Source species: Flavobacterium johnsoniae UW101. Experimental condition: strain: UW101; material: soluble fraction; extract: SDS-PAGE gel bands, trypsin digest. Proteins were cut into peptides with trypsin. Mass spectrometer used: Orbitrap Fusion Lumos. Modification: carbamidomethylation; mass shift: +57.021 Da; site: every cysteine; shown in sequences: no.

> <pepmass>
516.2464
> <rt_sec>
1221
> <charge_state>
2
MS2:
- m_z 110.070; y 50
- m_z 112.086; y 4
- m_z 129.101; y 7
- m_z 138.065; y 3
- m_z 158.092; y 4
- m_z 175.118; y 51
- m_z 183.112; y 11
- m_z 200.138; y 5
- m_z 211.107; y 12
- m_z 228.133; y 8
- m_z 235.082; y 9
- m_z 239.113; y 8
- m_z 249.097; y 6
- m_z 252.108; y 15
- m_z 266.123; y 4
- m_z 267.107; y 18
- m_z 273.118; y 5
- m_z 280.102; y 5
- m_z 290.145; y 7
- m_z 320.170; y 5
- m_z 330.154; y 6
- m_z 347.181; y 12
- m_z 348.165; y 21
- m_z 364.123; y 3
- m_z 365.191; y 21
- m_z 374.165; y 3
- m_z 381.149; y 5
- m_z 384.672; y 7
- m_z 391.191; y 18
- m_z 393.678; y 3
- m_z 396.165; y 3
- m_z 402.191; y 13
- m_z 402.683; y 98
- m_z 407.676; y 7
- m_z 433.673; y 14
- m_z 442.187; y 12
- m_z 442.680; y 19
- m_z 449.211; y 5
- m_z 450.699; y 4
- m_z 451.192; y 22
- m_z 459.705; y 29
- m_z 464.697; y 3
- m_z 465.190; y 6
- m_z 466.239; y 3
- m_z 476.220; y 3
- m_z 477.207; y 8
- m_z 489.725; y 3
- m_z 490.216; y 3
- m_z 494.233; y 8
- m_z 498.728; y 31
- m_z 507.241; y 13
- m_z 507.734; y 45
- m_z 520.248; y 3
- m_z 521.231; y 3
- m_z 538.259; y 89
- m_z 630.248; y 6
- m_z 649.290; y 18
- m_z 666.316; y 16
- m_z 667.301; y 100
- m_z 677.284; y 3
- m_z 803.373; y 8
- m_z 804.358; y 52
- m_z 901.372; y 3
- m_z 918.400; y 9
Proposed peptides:
1) LNHQ(deam)FTDR, 0.99
PTMs: deamidation on Q4 | Precursor mass error: -4.8 ppm | Measured neutral mass: 1030.478 Da
Fragment matches: y1 175.118; y2 290.145; y3 391.191; y4 538.259; y5 667.301; y6 804.358; y6++ 402.683; y7 918.400; y7++ 459.705; b2 228.133; b3 365.191; b4 494.233; y1-NH3 158.092; y2-NH3 273.118; y3-NH3 374.165; y4-H2O 520.248; y4-NH3 521.231; y5-H2O 649.290; y6-H2O++ 393.678; y7-NH3 901.372; y7-H2O++ 450.699; y7-NH3++ 451.192; b2-NH3 211.107; b3-H2O 347.181; b3-NH3 348.165; b4-H2O 476.220; b4-NH3 477.207; a2 200.138; a4 466.239; precursor-H2O++ 507.241; precursor-NH3++ 507.734; int. HQ(deam)-CO 239.113; int. NH 252.108; int. HQ(deam) 267.107; int. NHQ(deam) 381.149; immonium H 110.070; immonium R-NH3 112.086